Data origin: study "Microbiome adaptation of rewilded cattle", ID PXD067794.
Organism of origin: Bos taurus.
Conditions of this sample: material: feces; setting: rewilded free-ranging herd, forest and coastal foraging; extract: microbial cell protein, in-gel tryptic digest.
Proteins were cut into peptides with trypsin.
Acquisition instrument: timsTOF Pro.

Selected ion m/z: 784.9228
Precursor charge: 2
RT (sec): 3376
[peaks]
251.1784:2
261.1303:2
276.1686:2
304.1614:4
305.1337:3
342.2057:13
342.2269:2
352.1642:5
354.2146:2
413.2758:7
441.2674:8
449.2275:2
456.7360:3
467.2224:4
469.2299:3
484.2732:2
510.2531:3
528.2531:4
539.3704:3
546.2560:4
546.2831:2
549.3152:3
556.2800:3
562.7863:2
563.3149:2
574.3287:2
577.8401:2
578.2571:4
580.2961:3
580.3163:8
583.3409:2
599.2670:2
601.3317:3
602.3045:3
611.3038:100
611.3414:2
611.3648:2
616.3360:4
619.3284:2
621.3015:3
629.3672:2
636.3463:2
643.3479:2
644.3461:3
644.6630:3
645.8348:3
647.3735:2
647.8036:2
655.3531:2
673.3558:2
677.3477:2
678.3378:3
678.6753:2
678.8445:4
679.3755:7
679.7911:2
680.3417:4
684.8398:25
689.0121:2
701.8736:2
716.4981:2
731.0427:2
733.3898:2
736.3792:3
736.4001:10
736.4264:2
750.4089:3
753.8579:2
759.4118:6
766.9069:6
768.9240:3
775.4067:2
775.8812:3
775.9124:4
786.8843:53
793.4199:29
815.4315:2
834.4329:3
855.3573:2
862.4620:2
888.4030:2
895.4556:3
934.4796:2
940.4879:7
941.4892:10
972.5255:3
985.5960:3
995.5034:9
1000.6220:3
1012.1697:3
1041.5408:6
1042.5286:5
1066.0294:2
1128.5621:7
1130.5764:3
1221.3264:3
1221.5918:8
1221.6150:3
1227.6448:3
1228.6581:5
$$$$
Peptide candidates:
  LVEVSTFGGVIYER	0.99
Modified residues: none
Monoisotopic mass: 1567.8246 Da
From protein: Gastrotropin (FABP6, Q3T0Z2)
Position in protein: 109-122
Taxon: Bos taurus
Residues the ladder does not order: L1-V2, E13-R14
Annotation: {"304.1614": "y2", "342.2057": "b3", "413.2758": "a4", "441.2674": "b4", "467.2224": "y3", "556.2800": "y10-NH3++", "580.3163": "y4", "611.3414": "b6-H2O", "678.8445": "y12++", "679.3755": "y5", "736.4001": "y6", "775.4067": "y7-H2O", "775.9124": "parent-H2O++", "793.4199": "y7", "815.4315": "b8-H2O", "940.4879": "y8", "1041.5408": "y9", "1128.5621": "y10", "1227.6448": "y11", "1228.6581": "y11 M+1"}